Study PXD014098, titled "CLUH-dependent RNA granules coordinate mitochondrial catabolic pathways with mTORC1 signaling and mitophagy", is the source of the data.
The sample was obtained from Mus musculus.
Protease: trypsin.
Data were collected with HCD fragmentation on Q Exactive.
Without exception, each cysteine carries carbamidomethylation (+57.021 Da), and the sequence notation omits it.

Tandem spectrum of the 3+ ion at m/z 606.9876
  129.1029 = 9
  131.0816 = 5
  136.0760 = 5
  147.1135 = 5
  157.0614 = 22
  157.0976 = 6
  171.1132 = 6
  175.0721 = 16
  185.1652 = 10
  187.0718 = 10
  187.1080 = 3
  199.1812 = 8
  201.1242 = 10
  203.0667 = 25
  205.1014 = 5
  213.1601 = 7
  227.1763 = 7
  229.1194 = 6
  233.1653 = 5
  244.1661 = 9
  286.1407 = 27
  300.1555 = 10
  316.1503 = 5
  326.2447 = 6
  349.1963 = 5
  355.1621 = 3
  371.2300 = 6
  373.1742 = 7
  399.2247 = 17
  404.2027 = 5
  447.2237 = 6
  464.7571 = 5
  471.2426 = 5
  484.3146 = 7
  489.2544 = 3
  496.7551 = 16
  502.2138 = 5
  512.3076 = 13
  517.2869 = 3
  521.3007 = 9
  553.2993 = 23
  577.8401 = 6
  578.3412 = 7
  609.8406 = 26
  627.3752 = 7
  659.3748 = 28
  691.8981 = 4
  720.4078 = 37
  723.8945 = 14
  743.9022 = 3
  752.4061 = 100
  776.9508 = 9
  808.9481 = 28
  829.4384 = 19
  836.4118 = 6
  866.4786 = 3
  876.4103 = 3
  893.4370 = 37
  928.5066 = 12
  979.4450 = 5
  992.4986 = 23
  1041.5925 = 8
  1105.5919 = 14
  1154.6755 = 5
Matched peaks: 147.1135 y1 | 244.1661 y2 | 836.4118 y7 | 893.4370 y8 | 447.2237 y8(2+) | 992.4986 y9 | 496.7551 y9(2+) | 1105.5919 y10 | 553.2993 y10(2+) | 609.8406 y11(2+) | 659.3748 y12(2+) | 723.8945 y13(2+) | 752.4061 y14(2+) | 808.9481 y15(2+) | 203.0667 b2 | 316.1503 b3 | 373.1742 b4 | 502.2138 b5 | 129.1029 y1-H2O | 829.4384 y8-CH4SO | 876.4103 y8-NH3 | 928.5066 y9-CH4SO | 464.7571 y9-CH4SO(2+) | 1041.5925 y10-CH4SO | 521.3007 y10-CH4SO(2+) | 1154.6755 y11-CH4SO | 577.8401 y11-CH4SO(2+) | 627.3752 y12-CH4SO(2+) | 691.8981 y13-CH4SO(2+) | 720.4078 y14-CH4SO(2+) | 743.9022 y14-NH3(2+) | 776.9508 y15-CH4SO(2+) | 355.1621 b4-H2O | 175.0721 a2 | 157.0976 int. VG | 171.1132 int. IG | 185.1652 int. VI-CO | 187.0718 int. GE | 199.1812 int. IL-CO | 201.1242 int. DI-CO | 213.1601 int. VI | 227.1763 int. IL | 229.1194 int. DI | 286.1407 int. DIG | 300.1555 int. IGE | 326.2447 int. VIL | 399.2247 int. IGEV | 578.3412 y11-CH4SO(2+) M+1
Best hit: SDIGEVILVGGMTRM(+15.99)PK, 0.50; alternatively SDIGEVILVGGM(+15.99)TRMPK, 0.45
The site of the modification is ambiguous.
From protein: Stress-70 protein, mitochondrial (Hspa9, P38647); Location: 378-394; Organism: Mus musculus